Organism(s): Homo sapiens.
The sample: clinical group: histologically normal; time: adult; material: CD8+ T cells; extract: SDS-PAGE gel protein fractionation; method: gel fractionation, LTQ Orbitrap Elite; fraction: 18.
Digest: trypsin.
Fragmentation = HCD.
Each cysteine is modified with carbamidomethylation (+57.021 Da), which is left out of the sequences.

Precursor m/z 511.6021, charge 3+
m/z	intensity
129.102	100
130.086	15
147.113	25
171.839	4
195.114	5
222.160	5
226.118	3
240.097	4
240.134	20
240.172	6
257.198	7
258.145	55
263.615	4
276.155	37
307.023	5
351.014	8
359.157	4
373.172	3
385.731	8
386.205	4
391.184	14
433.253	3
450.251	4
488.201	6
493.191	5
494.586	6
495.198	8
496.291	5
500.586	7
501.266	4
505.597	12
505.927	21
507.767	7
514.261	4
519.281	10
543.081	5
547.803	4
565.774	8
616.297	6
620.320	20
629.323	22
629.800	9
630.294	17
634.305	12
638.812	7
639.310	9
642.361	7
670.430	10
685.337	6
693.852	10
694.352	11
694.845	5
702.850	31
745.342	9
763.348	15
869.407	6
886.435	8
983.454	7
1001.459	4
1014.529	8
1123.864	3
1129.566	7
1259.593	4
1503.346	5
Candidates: {"KKQQEKEDKDEK": "99%"}
Calculated monoisotopic mass: 1531.7842 Da
Precursor error: +0.2 ppm
Matched intensity: 79%
Bonds covered: 9 of 11
Source protein: Proteasome activator complex subunit 1 (PSME1, Q06323)
Protein positions: 78-89
Species: Homo sapiens
Residues the ladder does not order: Q3-E5
What each peak is:
129.102	100	b2^2
130.086	15	y1-NH3
147.113	25	y1
171.839	4	?
195.114	5	?
222.160	5	?
226.118	3	?
240.097	4	?
240.134	20	?
240.172	6	b2-NH3
257.198	7	b2
258.145	55	y2-H2O
263.615	4	?
276.155	37	y2
307.023	5	?
351.014	8	?
359.157	4	int. DKD
373.172	3	y3-H2O
385.731	8	b6^2
386.205	4	int. QEK
391.184	14	y3
433.253	3	?
450.251	4	b7^2
488.201	6	int. EDKD
493.191	5	?
494.586	6	?
495.198	8	?
496.291	5	b4-NH3
500.586	7	?
501.266	4	y4-H2O
505.597	12	prec-H2O^3
505.927	21	prec-NH3^3
507.767	7	b8^2
514.261	4	int. KQQE
519.281	10	y4
543.081	5	?
547.803	4	?
565.774	8	y9-H2O^2
616.297	6	y5-H2O
620.320	20	b10-H2O^2
629.323	22	b10^2
629.800	9	y10-H2O^2
630.294	17	y10-NH3^2
634.305	12	y5
638.812	7	y10^2
639.310	9	y10^2 isotope
642.361	7	b5
670.430	10	?
685.337	6	b11-NH3^2
693.852	10	b11^2
694.352	11	y11-NH3^2
694.845	5	?
702.850	31	y11^2
745.342	9	y6-H2O
763.348	15	y6
869.407	6	?
886.435	8	?
983.454	7	?
1001.459	4	?
1014.529	8	b8
1123.864	3	?
1129.566	7	?
1259.593	4	y10-NH3
1503.346	5	?